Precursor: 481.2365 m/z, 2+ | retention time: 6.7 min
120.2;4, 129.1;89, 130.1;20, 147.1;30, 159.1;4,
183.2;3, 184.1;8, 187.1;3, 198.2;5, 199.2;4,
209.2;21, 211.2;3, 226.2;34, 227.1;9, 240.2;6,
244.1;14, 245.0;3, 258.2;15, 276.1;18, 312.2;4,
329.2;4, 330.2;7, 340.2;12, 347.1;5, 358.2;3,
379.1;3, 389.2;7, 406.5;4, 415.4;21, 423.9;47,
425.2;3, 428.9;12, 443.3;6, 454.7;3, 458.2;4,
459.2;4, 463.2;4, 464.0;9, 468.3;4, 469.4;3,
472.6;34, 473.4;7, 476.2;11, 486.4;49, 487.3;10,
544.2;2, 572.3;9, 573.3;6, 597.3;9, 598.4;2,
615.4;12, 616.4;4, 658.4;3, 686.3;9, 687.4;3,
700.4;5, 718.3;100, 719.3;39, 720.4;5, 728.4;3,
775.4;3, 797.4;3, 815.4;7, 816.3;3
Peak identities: 129.1 (y1-H2O); 147.1 (y1); 226.2 (b2-H2O); 244.1 (b2); 258.2 (y2-H2O); 276.1 (y2); 329.2 (b3-H2O); 330.2 (b3-NH3); 347.1 (b3); 389.2 (y3); 423.9 (y7 2+); 458.2 (b4-H2O); 468.3 (y4-H2O); 472.6 (parent-H2O 2+); 476.2 (b4); 486.4 (y4); 487.3 (y4 isotope); 597.3 (y5-H2O); 615.4 (y5); 616.4 (y5 isotope); 658.4 (a6); 686.3 (b6); 687.4 (b6 isotope); 700.4 (y6-H2O); 718.3 (y6); 719.3 (y6 isotope); 797.4 (b7-H2O); 815.4 (b7); 816.3 (b7 isotope)
Best candidate: DKCEPLEK
Reliability: 0.99
Next best: -
PTMs: none
Monoisotopic mass: 960.4586 Da
Order not fixed by the main ion series: none

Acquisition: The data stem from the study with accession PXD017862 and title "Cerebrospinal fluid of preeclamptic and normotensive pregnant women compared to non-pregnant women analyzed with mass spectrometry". Source species: Homo sapiens. Conditions of this sample: material: cerebrospinal fluid. The enzyme used for digestion was trypsin. The fragmentation method was HCD, and the measurements were made on Orbitrap Fusion Lumos. Expect fragment mass errors of up to 0.5 m/z.